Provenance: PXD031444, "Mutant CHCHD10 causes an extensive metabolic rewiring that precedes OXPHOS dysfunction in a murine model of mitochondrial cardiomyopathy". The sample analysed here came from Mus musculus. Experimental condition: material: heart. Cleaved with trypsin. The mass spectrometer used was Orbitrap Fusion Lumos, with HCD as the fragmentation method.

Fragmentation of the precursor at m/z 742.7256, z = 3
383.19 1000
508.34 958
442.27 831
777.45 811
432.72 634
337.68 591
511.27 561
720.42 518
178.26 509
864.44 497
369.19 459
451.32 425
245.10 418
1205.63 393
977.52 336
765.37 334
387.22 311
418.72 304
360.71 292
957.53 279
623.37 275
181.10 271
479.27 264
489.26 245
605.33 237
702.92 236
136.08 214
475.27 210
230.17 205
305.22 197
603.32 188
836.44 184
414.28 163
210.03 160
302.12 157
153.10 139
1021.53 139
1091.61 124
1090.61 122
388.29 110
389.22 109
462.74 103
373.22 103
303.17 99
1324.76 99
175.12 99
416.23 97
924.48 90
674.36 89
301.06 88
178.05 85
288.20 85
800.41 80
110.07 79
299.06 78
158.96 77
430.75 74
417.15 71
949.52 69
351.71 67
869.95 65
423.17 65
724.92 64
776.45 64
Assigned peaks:
110.07,imm. H
136.08,imm. Y
245.10,internal PM[+15.9949]
302.12,internal PM[+15.9949]G
303.17,b2++
305.22,whole tag
351.71,y4-H2O++
360.71,y4++
383.19,b3++
389.22,y5++
414.28,a1
417.15,internal DPM[+15.9949]G
423.17,internal YC[+57.0215]V
430.75,y6-CH4SO++
432.72,b4++
442.27,b1
451.32,y1
462.74,y6++
479.27,y7-CH4SO++
489.26,b5++
508.34,y2
511.27,y7++
603.32,b7++
605.33,b2
623.37,y3
720.42,y4
765.37,b3
777.45,y5
836.44,a4
864.44,b4
924.48,y6
949.52,a5
957.53,y7-CH4SO
977.52,b5
1021.53,y7
1090.61,b6
1091.61,b6 iso1
1205.63,b7
Best hit: [+304.2071]-HYC[+57.0215]VILDPM[+15.9949]GPDGK[+304.2071]
P(correct): 0.99
Next best: none
Monoisotopic mass: 2225.1470 Da | Error: +3.6 ppm | Intensity explained: 71% | Cleavages seen: 13 of 13 | Protein's organism: Mus musculus